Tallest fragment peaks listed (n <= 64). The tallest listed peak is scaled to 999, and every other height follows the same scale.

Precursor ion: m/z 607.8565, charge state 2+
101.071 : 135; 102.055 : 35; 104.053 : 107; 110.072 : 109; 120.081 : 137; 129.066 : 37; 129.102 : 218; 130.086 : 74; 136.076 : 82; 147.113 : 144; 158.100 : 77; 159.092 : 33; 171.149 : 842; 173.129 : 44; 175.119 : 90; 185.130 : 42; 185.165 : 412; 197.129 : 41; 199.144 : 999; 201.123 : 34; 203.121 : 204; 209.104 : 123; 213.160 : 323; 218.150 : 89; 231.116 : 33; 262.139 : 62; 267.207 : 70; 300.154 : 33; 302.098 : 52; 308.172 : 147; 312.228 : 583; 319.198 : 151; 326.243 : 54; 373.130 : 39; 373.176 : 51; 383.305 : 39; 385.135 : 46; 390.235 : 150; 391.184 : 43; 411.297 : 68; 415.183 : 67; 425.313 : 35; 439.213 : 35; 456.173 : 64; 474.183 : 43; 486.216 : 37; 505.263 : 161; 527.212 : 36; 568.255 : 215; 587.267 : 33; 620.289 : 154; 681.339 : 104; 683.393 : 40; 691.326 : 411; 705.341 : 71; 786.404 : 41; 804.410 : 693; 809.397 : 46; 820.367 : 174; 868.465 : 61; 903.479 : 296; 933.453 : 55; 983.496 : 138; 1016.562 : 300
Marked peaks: y1 147.113; y2 218.150; y3 319.198; y4 390.235; y5 505.263; y6 620.289; y7 691.326; y8 804.410; y9 903.479; y10 1016.562; b2 199.144; b3 312.228; b4 411.297; y1-H2O 129.102; y1-NH3 130.086; y2-NH3 201.123; y8-H2O 786.404; a2 171.149; LA internal 185.130; VL-CO internal 185.165; VL internal 213.160; LAD internal 300.154; ADD internal 302.098; LVL internal 326.243; LADD internal 415.183; VLVL internal 425.313
Best hit: VVLVLADDATAK (0.99)
Elemental formula: C54H95N13O18; Share of listed intensity explained: 69%; Backbone bonds with an ion: 10 of 11; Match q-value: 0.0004; Neutral mass: 1213.698 Da

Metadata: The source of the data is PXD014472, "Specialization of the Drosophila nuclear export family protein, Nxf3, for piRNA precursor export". The sample derives from Drosophila melanogaster. The sample: strain: w1118; material: ovary; genotype: wild type (control); time: 3-5 days old; treatment: Nxf3 immunoprecipitation; extract: anti-Nxf3 immunoprecipitate, on-bead trypsin digest. Digest: trypsin. Acquisition details: instrument Q Exactive HF, fragmentation HCD.